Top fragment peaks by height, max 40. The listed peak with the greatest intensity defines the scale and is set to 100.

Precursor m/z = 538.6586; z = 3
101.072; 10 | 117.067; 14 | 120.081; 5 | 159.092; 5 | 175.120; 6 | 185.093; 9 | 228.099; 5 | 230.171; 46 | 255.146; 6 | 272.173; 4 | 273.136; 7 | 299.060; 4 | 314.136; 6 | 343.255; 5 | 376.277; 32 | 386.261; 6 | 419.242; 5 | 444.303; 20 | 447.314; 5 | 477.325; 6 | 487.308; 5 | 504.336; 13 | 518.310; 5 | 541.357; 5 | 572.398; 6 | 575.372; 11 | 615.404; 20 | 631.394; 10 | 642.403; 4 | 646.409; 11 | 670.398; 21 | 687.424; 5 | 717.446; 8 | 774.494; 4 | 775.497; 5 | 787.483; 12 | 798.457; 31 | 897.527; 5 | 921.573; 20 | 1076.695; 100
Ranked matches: {"(tmt)-LTPEQVAAAQK(tmt)": "99%"}
Share of listed intensity explained: 45%; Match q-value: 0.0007; Source protein: Phasin (phaP1, Q0KBV4); Protein positions: 3-13; Observed mass: 1612.954 Da; Specificity: one end was not made by the enzyme
Fragment ions: 101.072: immonium Q, 230.171: whole tag, 343.255: b1, 376.277: y1, 444.303: b2, 487.308: y2-NH3, 504.336: y2, 541.357: b3, 575.372: y3, 642.403: a4, 646.409: y4, 670.398: b4, 717.446: y5, 798.457: b5, 897.527: b6

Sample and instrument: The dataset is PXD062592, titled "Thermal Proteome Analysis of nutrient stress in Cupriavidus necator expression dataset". Organism(s): Cupriavidus necator H16. The sample: strain: H16; material: cells. The proteins were cleaved with trypsin. Spectra were acquired on Q Exactive. Multiply charged fragments may be listed at their singly charged m/z, since the data were charge-deconvoluted.